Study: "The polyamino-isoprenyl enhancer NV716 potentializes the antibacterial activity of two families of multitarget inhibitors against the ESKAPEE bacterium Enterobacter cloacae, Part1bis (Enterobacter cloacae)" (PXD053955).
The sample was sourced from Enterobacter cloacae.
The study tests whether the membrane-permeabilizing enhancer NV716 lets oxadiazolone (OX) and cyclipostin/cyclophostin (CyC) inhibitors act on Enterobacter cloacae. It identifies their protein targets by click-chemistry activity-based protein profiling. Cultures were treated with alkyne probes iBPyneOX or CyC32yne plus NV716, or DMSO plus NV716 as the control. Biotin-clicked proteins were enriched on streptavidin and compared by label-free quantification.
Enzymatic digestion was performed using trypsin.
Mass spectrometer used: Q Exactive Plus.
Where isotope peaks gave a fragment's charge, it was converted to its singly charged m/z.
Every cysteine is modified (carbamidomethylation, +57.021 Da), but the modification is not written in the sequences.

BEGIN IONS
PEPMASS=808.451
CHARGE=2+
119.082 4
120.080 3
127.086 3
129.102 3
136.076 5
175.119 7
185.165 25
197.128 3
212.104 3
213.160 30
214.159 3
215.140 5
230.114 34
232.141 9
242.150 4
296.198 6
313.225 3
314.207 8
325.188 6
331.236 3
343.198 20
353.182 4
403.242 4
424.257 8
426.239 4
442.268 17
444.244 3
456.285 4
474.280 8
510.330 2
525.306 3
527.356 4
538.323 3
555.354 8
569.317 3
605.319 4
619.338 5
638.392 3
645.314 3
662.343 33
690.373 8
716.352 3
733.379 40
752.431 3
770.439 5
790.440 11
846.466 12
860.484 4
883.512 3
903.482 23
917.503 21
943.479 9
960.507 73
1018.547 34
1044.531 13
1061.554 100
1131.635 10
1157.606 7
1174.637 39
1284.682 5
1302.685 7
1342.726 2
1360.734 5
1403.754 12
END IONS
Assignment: VITQLTGGLAGMAK[Carbamyl]GR (strong, 90%)
Modified residues: carbamylation on K14 | Elemental formula: C68H122N22O21S | Explained intensity: 81% | Bond coverage: 14 of 15
Peak identities:
- y11, 1061.55
- y10, 960.51
- y7, 733.38
- y12, 1174.64
- int(TQ), 230.11
- y6, 662.34
- b2, 213.16
- a2, 185.17
- y9, 903.48
- int(ITQ), 343.20
- b4, 442.27
- y11-NH3, 1044.53
- y14, 1403.75
- y8, 846.47
- y2, 232.14
- y10-NH3, 943.48
- y4, 474.28
- b4-H2O, 424.26
- b3, 314.21
- b5, 555.35
- y1, 175.12
- y12-NH3, 1157.61
- y13, 1302.69
- b3-H2O, 296.20
- int(ITQ-H2O), 325.19
- y13-H2O, 1284.68
- int(IT), 215.14
- b8, 770.44
- int(QL), 242.15
- y3, 403.24
- y5, 605.32
- a5, 527.36
- int(ITQL), 456.29
- int(TQ-H2O), 212.10
- b5-NH3, 538.32
- y7-NH3, 716.35
- int(TQLT), 444.24
- int(IT-H2O), 197.13
- b6-H2O, 638.39
- y6-NH3, 645.31
- b8-H2O, 752.43